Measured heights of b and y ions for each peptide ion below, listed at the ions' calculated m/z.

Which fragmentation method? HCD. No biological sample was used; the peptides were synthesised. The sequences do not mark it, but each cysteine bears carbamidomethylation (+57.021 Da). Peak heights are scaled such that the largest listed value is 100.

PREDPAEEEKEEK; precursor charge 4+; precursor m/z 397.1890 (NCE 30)
127.584(2) <b2 2+>
147.113(12) <y1>
192.106(4) <b3 2+>
249.619(100) <b4 2+>
254.161(15) <b2>
267.150(2) <y4 2+>
276.155(9) <y2>
298.145(15) <b5 2+>
331.671(4) <y5 2+>
333.664(4) <b6 2+>
363.508(9) <y9 3+>
383.204(8) <b3>
396.193(2) <y6 2+>
398.185(3) <b7 2+>
405.198(8) <y3>
444.865(2) <y11 3+>
460.714(6) <y7 2+>
496.233(20) <y8 2+>
496.899(2) <y12 3+>
498.231(56) <b4>
533.293(8) <y4>
544.759(31) <y9 2+>
595.283(9) <b5>
662.336(7) <y5>
666.321(10) <b6>
791.378(9) <y6>
795.363(6) <b7>
920.421(8) <y7>
991.458(9) <y8>

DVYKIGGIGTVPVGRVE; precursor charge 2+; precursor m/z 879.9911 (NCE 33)
148.060(2) <y1>
215.103(17) <b2>
378.166(15) <b3>
403.230(1) <y3>
460.251(7) <y4>
506.261(7) <b4>
559.320(2) <y5>
619.345(26) <b5>
656.373(40) <y6>
676.366(7) <b6>
691.412(22) <y14 2+>
733.388(2) <b7>
755.441(8) <y7>
756.930(2) <b15 2+>
772.943(11) <y15 2+>
806.464(1) <b16 2+>
822.478(2) <y16 2+>
846.472(3) <b8>
856.489(7) <y8>
913.510(39) <y9>
1026.594(8) <y10>
1083.616(20) <y11>
1103.609(2) <b11>
1140.637(100) <y12>
1253.721(55) <y13>
1381.816(8) <y14>
1544.880(1) <y15>

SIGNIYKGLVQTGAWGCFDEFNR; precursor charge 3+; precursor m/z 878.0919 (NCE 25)
175.119(15) <y1>
201.123(22) <b2>
289.162(11) <y2>
436.230(10) <y3>
485.272(9) <b5>
494.203(12) <y7 2+>
565.273(10) <y4>
615.753(41) <y9 2+>
679.783(9) <y11 2+>
680.300(17) <y5>
730.307(11) <y12 2+>
776.430(17) <b7>
794.928(29) <b15 2+>
823.438(16) <b16 2+>
827.368(27) <y6>
946.536(15) <b9>
987.399(21) <y7>
1034.501(11) <b19 2+>
1044.420(100) <y8>
1045.604(18) <b10>
1074.502(21) <y18 2+>
1173.663(16) <b11>
1216.576(19) <y21 2+>
1230.500(40) <y9>
1301.537(9) <y10>
1358.558(17) <y11>
1402.769(37) <b14>
1459.606(11) <y12>

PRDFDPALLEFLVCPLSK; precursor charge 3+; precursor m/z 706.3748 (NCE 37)
234.145(31) <y2>
364.672(23) <b6 2+>
400.190(21) <b7 2+>
444.282(97) <y4>
456.732(28) <b8 2+>
604.312(41) <y5>
631.283(70) <b5>
703.381(45) <y6>
799.373(99) <b7>
816.465(26) <y7>
912.457(100) <b8>
963.533(25) <y8>
1025.542(16) <b9>
1154.584(35) <b10>

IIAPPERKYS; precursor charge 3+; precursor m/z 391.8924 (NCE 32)
106.050(1) <y1>
227.175(5) <b2>
269.113(2) <y2>
390.206(22) <y6 2+>
397.208(1) <y3>
438.732(67) <y7 2+>
474.251(5) <y8 2+>
553.309(4) <y4>
682.352(5) <y5>
779.405(100) <y6>
876.457(16) <y7>
947.495(1) <y8>

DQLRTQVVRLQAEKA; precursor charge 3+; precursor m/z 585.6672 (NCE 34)
218.150(13) <y2>
244.093(36) <b2>
347.193(1) <y3>
357.177(6) <b3>
418.230(1) <y4>
513.278(1) <b4>
548.815(5) <b9 2+>
605.357(3) <b10 2+>
669.386(15) <b11 2+>
704.905(21) <b12 2+>
742.384(4) <b6>
769.426(100) <b13 2+>
833.473(5) <b14 2+>
841.453(3) <b7>
940.521(2) <b8>

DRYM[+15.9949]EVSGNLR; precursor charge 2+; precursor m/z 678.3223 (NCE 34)
175.119(76) <y1>
272.135(34) <b2>
288.203(9) <y2>
356.142(1) <b5 2+>
402.246(3) <y3>
435.199(6) <b3>
449.192(3) <b7 2+>
459.267(17) <y4>
461.227(2) <y8 2+>
477.703(1) <b8 2+>
534.724(1) <b9 2+>
542.758(5) <y9 2+>
546.299(52) <y5>
582.234(3) <b4>
591.266(3) <b10 2+>
620.809(100) <y10 2+>
645.368(51) <y6>
711.277(11) <b5>
774.410(32) <y7>
810.345(9) <b6>
897.377(3) <b7>
921.446(5) <y8>
954.399(4) <b8>
1068.442(11) <b9>
1084.509(6) <y9>
1181.526(2) <b10>

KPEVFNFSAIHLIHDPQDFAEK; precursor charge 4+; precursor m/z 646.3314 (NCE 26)
147.113(19) <y1>
226.155(17) <b2>
276.155(6) <y2>
347.193(5) <y3>
355.198(4) <b3>
358.192(6) <b6 2+>
417.703(100) <y7 2+>
431.727(7) <b7 2+>
454.266(14) <b4>
475.217(17) <y8 2+>
483.909(20) <y12 3+>
494.261(24) <y4>
521.604(12) <y13 3+>
543.746(12) <y9 2+>
545.300(26) <b14 3+>
574.293(14) <y15 3+>
583.642(87) <b15 3+>
600.288(8) <y10 2+>
601.334(16) <b5>
609.288(17) <y5>
615.993(5) <b16 3+>
623.316(12) <y16 3+>
635.833(20) <b11 2+>
656.830(23) <y11 2+>
658.679(4) <b17 3+>
692.375(23) <b12 2+>
697.022(39) <b18 3+>
710.353(6) <y18 3+>
715.377(54) <b6>
725.360(81) <y12 2+>
737.346(16) <y6>
746.044(5) <b19 3+>
748.917(24) <b13 2+>
769.723(9) <b20 3+>
781.902(38) <y13 2+>
812.738(6) <b21 3+>
817.420(72) <y14 2+>
818.741(64) <y21 3+>
834.399(89) <y7>
860.936(65) <y15 2+>
862.446(34) <b7>
874.960(52) <b15 2+>
934.471(21) <y16 2+>
949.426(18) <y8>
991.492(10) <y17 2+>
1020.515(24) <b9>
1065.026(16) <y18 2+>
1086.485(18) <y9>
1114.560(6) <y19 2+>
1133.599(16) <b10>
1199.569(9) <y10>

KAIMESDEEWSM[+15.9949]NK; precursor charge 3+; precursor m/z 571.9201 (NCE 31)
147.113(9) <y1>
200.139(2) <b2>
261.156(22) <y2>
313.223(21) <b3>
341.155(9) <y5 2+>
408.191(23) <y3>
444.264(21) <b4>
495.223(100) <y4>
573.307(30) <b5>
660.339(11) <b6>
681.302(82) <y5>
775.365(55) <b7>
810.345(25) <y6>
904.408(46) <b8>
939.388(5) <y7>
1033.451(44) <b9>

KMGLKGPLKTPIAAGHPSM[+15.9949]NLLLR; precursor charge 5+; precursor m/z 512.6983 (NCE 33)
175.119(52) <y1>
260.143(3) <b2>
288.203(54) <y2>
317.164(3) <b3>
384.570(19) <b11 3+>
401.287(100) <y3>
430.248(11) <b4>
477.302(18) <b9 2+>
480.271(29) <y8 2+>
502.613(6) <y14 3+>
514.371(11) <y4>
527.826(31) <b10 2+>
548.800(8) <y9 2+>
558.343(15) <b5>
576.352(10) <b11 2+>
577.311(13) <y10 2+>
612.830(20) <y11 2+>
628.414(8) <y5>
648.348(67) <y12 2+>
682.704(7) <b20 3+>
704.890(11) <y13 2+>
753.417(13) <y14 2+>
825.502(14) <b8>
862.482(6) <y7>
953.596(4) <b9>
959.534(42) <y8>